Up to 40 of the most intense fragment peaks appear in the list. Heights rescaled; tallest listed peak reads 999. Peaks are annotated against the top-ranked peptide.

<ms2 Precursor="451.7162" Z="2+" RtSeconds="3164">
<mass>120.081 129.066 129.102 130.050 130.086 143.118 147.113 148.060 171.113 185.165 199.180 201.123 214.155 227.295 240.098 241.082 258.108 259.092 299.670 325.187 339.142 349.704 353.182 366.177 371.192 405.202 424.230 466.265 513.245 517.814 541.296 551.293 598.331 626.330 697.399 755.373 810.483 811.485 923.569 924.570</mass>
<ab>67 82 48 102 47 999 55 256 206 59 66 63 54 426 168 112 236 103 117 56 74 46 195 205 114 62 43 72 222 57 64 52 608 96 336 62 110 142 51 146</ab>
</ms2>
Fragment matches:
| m/z | ion |
|---|---|
| 148.060 | y1+ +E |
| 366.177 | b3+ +DLH |
| 513.245 | b4+ +F |
| 626.330 | b5+ +L |
| 755.373 | b6+ +E |
| 130.050 | y1-H2O+ |
| 259.092 | y2-H2O+ |
| 201.123 | a2+ |
| 598.331 | a5+ |
| 120.081 | immonium F |
Ranked matches:
- DLHFLEE (0.95)
PTMs: none
Monoisotopic mass: 901.4181 Da
Precursor error: -0.3 ppm
Explained intensity: 29%
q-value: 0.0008
Source protein: Insulin-like growth factor-binding protein complex acid labile subunit (IGFALS, P35858)
Species: Homo sapiens
Cleavage: one end was not made by the enzyme
Order taken from the database: D1-H3

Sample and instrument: The sample material stems from Homo sapiens. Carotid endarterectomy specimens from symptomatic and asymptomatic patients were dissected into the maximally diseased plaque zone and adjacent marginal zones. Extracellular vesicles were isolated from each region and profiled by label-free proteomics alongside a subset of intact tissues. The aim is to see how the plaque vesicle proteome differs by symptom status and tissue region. The peptides come from proteins digested with trypsin. Mass spectrometer Orbitrap Exploris 480, fragmentation HCD.